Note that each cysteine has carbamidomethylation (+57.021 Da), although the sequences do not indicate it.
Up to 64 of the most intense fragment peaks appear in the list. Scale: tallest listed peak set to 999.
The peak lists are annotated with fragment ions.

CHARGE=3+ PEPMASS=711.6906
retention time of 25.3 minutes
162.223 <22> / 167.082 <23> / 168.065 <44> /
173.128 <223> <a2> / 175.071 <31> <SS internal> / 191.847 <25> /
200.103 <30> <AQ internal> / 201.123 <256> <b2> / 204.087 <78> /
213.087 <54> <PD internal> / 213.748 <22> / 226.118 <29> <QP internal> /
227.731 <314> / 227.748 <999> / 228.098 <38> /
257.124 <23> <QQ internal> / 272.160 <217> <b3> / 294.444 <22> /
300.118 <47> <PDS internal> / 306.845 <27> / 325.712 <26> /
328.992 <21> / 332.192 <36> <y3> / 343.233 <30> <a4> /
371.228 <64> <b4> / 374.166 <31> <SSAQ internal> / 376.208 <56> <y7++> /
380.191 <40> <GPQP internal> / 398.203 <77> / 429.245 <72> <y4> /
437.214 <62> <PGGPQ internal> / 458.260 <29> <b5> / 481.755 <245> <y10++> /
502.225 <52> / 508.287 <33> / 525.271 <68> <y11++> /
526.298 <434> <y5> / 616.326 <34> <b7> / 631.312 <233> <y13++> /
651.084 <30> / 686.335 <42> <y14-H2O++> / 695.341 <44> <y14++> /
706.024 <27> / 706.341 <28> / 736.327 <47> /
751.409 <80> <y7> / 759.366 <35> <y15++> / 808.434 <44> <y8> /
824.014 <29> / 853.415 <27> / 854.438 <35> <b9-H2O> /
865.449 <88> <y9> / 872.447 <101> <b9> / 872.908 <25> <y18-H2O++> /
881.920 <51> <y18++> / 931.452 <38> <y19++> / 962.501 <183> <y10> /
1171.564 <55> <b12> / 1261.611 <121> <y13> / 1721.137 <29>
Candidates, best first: {"SLAVSSAQQPDSPGGPQPPGQK": "confident, 99%"}
Modifications: none; Chemical formula: C90H145N27O33; Mass error: +0.1 ppm; Matched intensity: 62%; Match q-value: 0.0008; Observed mass: 2132.050 Da; Residues whose order the peaks leave open: S1-L2, S6-A7, P10-D11, P16-Q17, G20-K22

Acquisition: Protease: trypsin. Peptide fragmentation: HCD.